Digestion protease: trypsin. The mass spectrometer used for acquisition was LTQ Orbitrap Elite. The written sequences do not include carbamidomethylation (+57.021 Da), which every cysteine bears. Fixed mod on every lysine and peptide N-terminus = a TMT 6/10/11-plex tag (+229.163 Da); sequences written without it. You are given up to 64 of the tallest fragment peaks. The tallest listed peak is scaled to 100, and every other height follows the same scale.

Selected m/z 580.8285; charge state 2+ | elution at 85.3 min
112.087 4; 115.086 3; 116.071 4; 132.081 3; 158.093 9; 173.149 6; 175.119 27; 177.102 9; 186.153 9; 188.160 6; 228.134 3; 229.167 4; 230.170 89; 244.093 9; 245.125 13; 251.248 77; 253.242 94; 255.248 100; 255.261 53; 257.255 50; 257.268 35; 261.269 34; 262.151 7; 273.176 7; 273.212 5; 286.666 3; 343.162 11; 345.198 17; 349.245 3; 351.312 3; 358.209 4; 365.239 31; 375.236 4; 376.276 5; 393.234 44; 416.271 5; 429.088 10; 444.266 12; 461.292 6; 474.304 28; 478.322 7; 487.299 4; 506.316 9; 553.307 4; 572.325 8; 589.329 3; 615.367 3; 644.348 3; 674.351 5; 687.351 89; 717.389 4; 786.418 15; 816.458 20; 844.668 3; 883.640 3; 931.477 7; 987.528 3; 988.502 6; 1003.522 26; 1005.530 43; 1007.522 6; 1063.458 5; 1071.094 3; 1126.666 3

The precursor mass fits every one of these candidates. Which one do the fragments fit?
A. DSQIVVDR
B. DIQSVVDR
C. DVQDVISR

C, i.e. DVQDVISR. Match counts for b and y ions: 3 for A, 3 for B and 12 for C.

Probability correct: 99%
Peak annotations: {"112.087": "immonium R-NH3", "158.093": "y1-NH3", "175.119": "y1", "230.170": "cleaved tag", "245.125": "y2-NH3", "262.151": "y2", "343.162": "int VQD", "345.198": "b1", "358.209": "y3-NH3", "375.236": "y3", "416.271": "a2", "444.266": "b2", "474.304": "y4", "572.325": "b3", "589.329": "y5", "687.351": "b4", "717.389": "y6", "786.418": "b5", "816.458": "y7"}